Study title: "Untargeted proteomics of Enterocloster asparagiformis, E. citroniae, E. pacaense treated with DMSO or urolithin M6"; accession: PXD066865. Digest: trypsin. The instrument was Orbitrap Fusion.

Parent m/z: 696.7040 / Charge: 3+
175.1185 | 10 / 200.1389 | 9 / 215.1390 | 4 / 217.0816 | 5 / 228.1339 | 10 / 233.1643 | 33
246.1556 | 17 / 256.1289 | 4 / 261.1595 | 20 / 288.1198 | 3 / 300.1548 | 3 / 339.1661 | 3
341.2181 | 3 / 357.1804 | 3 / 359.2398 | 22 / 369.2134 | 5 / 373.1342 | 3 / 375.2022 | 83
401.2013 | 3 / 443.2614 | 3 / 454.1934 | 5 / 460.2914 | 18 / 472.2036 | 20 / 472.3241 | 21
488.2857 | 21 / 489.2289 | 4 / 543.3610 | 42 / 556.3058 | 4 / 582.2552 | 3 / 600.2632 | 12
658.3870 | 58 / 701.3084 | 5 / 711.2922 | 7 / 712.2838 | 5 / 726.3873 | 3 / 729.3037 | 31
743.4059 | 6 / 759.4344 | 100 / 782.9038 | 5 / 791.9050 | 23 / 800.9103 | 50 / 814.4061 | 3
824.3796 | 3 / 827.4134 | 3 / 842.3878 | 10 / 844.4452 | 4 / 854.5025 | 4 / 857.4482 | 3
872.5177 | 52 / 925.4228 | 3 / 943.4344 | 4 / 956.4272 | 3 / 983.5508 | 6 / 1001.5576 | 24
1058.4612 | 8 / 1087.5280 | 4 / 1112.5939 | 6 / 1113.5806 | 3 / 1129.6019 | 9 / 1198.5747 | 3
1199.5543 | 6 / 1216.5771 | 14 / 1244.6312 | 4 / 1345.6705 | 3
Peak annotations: 175.1185 [y1 +R]; 246.1556 [y2 +A]; 359.2398 [y3 +I]; 472.3241 [y4 +L]; 543.3610 [y5 +A]; 658.3870 [y6 +D]; 759.4344 [y7 +T]; 872.5177 [y8 +L]; 1001.5576 [y9 +E]; 1244.6312 [y11 +DQ]; 800.9103 [y15++]; 857.4482 [y16++ +L]; 261.1595 [b2 +FI]; 375.2022 [b3 +N]; 488.2857 [b4 +L]; 743.4059 [b7 +PGT]; 844.4452 [b8 +T]; 1087.5280 [b10 +DQ]; 1216.5771 [b11 +E]; 854.5025 [y8-H2O]; 983.5508 [y9-H2O]; 1112.5939 [y10-NH3]; 556.3058 [y10-H2O++]; 791.9050 [y15-H2O++]; 726.3873 [b7-NH3]; 1198.5747 [b11-H2O]; 1199.5543 [b11-NH3]; 233.1643 [a2]; 460.2914 [a4]; 200.1389 [int(IN-CO)]; 215.1390 [int(LT)]; 217.0816 [int(TD)]; 228.1339 [int(IN)]; 256.1289 [int(PGT)]; 288.1198 [int(TDA)]; 300.1548 [int(DAL)]; 341.2181 [int(INL)]; 369.2134 [int(LPGT)]; 373.1342 [int(DQE)]; 401.2013 [int(LTDA)]; 472.2036 [int(PGTTD)]; 600.2632 [int(PGTTDQ)]
Top candidate: FINLPGTTDQELTDALIAR
Match probability: 99%
Formula: C92H150N24O31; Backbone bonds with an ion: 14 of 18; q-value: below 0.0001; Source protein: Alcohol dehydrogenase class IV (ABID13_000477, A0A3E2VK13); Protein's organism: Enterocloster citroniae